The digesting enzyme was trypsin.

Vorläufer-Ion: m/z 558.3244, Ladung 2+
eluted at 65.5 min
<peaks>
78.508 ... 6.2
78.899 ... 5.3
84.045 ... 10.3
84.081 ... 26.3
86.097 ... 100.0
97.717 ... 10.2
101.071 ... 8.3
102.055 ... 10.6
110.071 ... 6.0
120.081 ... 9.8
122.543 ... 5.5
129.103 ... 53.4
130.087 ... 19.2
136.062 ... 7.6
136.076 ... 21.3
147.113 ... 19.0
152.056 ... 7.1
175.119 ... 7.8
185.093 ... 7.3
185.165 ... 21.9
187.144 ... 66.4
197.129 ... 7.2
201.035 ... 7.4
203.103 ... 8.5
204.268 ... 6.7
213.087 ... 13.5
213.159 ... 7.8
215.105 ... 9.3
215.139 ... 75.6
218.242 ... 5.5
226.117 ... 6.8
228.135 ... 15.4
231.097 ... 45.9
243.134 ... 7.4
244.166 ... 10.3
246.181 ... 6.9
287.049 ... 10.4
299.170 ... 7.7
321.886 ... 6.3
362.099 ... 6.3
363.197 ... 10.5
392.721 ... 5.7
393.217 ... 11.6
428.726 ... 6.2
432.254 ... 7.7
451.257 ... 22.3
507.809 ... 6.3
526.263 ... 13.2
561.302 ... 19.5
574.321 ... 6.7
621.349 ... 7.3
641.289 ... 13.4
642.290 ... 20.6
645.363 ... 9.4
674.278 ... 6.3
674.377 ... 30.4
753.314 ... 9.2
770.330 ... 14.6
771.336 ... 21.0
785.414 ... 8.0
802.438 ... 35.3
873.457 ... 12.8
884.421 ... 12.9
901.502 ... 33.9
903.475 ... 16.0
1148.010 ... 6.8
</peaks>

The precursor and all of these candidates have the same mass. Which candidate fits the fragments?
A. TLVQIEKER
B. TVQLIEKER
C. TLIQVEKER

It is A, TLVQIEKER.

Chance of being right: 99%
Fragment ions:
84.045: E-H2O immonium
84.081: K-NH3 immonium
86.097: L/I immonium
101.071: Q immonium
102.055: E immonium
175.119: y1
185.165: int LV-CO
187.144: a2
197.129: b2-H2O
213.159: int LV
215.139: b2
228.135: int VQ
243.134: int IE
392.721: y6-H2O(2+)
393.217: y6-NH3(2+)
432.254: y3
451.257: y7(2+)
507.809: y8(2+)
561.302: y4
674.377: y5
785.414: y6-NH3
802.438: y6
901.502: y7